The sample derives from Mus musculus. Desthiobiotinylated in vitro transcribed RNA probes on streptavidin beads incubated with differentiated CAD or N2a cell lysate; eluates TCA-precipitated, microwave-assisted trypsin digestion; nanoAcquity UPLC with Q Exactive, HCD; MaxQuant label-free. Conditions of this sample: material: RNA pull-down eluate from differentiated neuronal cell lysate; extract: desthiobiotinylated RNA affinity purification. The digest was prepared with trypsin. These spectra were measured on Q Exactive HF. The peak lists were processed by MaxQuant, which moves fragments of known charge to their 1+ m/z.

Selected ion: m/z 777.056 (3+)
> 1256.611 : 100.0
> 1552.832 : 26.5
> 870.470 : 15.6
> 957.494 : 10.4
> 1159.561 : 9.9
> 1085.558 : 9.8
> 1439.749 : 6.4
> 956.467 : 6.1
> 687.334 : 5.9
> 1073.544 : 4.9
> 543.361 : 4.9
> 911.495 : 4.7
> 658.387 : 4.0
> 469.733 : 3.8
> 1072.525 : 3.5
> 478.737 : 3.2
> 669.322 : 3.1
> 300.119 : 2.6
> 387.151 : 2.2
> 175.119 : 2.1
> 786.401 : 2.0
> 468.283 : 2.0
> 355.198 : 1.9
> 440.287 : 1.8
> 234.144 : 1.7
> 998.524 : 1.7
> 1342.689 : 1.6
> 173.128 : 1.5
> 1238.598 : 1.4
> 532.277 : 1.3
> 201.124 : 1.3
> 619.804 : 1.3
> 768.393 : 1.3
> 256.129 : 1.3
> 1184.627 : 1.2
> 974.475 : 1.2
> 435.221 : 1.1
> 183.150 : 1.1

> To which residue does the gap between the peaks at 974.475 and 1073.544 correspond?
The spacing of 99.069 matches valine (V), whose residue mass is 99.068.

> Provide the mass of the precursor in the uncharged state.
Using (m/z − 1.00728) × 3, the mass is 2328.146 Da.

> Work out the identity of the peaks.
| m/z | ion |
|---|---|
| 173.128 | int. VT-28 |
| 175.119 | y1 |
| 201.124 | int. VT |
| 300.119 | int. PSD |
| 387.151 | int. PSDS |
| 435.221 | b9-18^2+ |
| 478.737 | b10-18^2+ |
| 543.361 | y5 |
| 619.804 | y12-18^2+ |
| 658.387 | y6 |
| 669.322 | b7-18 |
| 687.334 | b7 |
| 768.393 | b8-18 |
| 786.401 | b8 |
| 870.470 | y8 |
| 956.467 | b10-18 |
| 957.494 | y9 |
| 974.475 | b10 |
| 1072.525 | y10 |
| 1073.544 | b11 |
| 1159.561 | y11 |
| 1238.598 | y12-18 |
| 1256.611 | y12 |

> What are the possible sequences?
  EDKGTGVVTSVPSDSPDDLAALR [0.99]

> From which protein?
Leucine--tRNA ligase, cytoplasmic (Lars1, Q8BMJ2), residues 384 to 406.